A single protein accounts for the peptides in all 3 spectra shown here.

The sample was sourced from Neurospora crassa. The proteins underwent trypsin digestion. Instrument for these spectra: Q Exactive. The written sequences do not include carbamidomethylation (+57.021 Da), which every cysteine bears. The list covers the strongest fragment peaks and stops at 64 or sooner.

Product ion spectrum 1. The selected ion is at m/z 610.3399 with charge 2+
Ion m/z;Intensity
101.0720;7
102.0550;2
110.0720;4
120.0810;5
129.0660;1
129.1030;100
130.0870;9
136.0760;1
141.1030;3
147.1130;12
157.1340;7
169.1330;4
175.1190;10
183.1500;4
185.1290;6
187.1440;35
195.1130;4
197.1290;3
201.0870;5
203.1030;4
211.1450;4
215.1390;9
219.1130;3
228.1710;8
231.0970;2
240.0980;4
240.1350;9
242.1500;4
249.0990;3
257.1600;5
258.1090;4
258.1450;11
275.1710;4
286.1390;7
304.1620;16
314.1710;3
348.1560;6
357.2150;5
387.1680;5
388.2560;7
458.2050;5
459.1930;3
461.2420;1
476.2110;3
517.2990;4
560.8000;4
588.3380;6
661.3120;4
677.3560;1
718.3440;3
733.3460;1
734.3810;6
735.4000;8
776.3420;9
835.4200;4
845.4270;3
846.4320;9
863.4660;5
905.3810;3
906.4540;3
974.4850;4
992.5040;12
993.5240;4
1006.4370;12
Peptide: VKEQFAELQK (near certain, 99%)
Fragment matches:
  101.0720 Q immonium
  102.0550 E immonium
  120.0810 F immonium
  129.1030 y1-H2O
  130.0870 y1-NH3
  147.1130 y1
  211.1450 b2-NH3
  228.1710 b2
  257.1600 y2-H2O
  258.1450 y2-NH3
  275.1710 y2
  314.1710 internal-AEL
  348.1560 internal-FAE
  357.2150 b3
  388.2560 y3
  461.2420 internal-FAEL
  476.2110 internal-EQFA
  517.2990 y4
  560.8000 y9^2+
  588.3380 y5
  735.4000 y6
  846.4320 y7-NH3
  863.4660 y7
  974.4850 y8-H2O
  992.5040 y8

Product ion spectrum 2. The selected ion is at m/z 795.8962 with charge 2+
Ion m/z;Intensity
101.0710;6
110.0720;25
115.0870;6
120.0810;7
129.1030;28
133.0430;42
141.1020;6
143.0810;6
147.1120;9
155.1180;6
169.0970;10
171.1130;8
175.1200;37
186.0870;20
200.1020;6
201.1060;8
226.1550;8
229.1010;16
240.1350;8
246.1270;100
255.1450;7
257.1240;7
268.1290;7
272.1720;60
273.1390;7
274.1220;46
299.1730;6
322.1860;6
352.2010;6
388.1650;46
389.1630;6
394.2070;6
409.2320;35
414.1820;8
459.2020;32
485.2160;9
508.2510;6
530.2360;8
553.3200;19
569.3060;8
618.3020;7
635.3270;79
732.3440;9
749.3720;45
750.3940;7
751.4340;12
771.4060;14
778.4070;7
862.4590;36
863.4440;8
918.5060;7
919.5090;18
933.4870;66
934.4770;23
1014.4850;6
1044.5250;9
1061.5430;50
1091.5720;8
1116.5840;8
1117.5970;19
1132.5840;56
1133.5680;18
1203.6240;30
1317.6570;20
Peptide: CLNAAQALNPEHPR (near certain, 99%)
Fragment matches:
  101.0710 Q immonium
  110.0720 H immonium
  115.0870 internal-AA-CO
  133.0430 a1
  143.0810 internal-AA
  175.1200 y1
  186.0870 internal-NA
  200.1020 internal-AQ
  246.1270 a2
  255.1450 y2-NH3
  257.1240 internal-NAA
  272.1720 y2
  274.1220 b2
  299.1730 internal-LNA
  388.1650 b3
  409.2320 y3
  459.2020 b4
  530.2360 b5
  618.3020 y5-NH3
  635.3270 y5
  732.3440 y6-NH3
  749.3720 y6
  862.4590 y7
  933.4870 y8
  1044.5250 y9-NH3
  1061.5430 y9
  1132.5840 y10
  1203.6240 y11
  1317.6570 y12

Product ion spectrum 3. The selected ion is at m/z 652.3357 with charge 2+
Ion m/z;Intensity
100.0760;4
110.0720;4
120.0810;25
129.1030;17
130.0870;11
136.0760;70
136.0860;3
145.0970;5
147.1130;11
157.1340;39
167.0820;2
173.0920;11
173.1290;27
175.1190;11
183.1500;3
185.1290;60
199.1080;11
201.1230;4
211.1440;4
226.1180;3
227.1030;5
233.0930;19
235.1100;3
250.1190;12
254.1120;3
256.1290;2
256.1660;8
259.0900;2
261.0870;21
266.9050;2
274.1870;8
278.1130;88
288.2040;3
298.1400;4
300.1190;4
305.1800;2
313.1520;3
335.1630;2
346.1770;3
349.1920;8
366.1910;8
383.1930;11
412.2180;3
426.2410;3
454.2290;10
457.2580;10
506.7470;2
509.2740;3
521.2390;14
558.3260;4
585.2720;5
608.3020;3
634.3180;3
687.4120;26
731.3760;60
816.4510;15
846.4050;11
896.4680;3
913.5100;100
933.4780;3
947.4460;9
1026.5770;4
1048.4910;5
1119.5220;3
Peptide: LAATTDPLGDAMK (near certain, 99%)
Fragment matches:
  129.1030 y1-H2O
  130.0870 y1-NH3
  147.1130 y1
  157.1340 a2
  185.1290 b2
  256.1660 b3
  349.1920 y3
  366.1910 y7^2+
  383.1930 internal-DPLG
  454.2290 internal-PLGDA
  521.2390 y5
  585.2720 internal-PLGDAM
  634.3180 y6
  731.3760 y7
  846.4050 y8
  947.4460 y9
  1048.4910 y10
  1119.5220 y11

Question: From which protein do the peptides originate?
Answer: NMDA receptor-regulated protein 1 (NCU07936, Q7S9Y2).

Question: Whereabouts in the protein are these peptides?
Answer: LAATTDPLGDAMK (641-653), CLNAAQALNPEHPR (688-701), VKEQFAELQK (702-711).

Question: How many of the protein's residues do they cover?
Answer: The peptides include 37 of the 734 residues of the protein (5%).